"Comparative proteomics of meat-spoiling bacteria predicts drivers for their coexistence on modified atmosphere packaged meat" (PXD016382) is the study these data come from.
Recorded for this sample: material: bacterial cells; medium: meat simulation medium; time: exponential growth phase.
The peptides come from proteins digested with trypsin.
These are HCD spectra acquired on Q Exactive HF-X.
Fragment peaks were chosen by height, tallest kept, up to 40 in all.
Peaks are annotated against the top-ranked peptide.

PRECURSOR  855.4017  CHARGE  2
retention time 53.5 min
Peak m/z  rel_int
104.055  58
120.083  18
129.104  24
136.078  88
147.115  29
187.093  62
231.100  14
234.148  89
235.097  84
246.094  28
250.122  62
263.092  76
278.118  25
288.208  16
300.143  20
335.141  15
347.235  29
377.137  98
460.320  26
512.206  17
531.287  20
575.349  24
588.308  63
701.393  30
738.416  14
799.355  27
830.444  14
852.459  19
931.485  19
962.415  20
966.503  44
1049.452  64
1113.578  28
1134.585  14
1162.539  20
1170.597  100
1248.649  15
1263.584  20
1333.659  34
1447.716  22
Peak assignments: 147.115 y1; 234.148 y2; 347.235 y3; 460.320 y4; 575.349 y5; 738.416 y6; 852.459 y7; 966.503 y8; 1113.578 y9; 1170.597 y10; 1333.659 y11; 1447.716 y12; 263.092 b2; 377.137 b3; 129.104 y1-H2O; 235.097 a2; 246.094 int MN; 250.122 int NY-CO; 278.118 int NY; 335.141 int NYG; 104.055 imm. M; 120.083 imm. F; 136.078 imm. Y
Assignment: MMNYGFNNYDLISK (confidence 99%)
Mods: none | Molecular formula: C76H112N18O23S2 | Error: +17.5 ppm | Backbone bonds with an ion: 12 of 13 | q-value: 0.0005 | Measured neutral mass: 1708.789 Da | Residues whose order the peaks leave open: none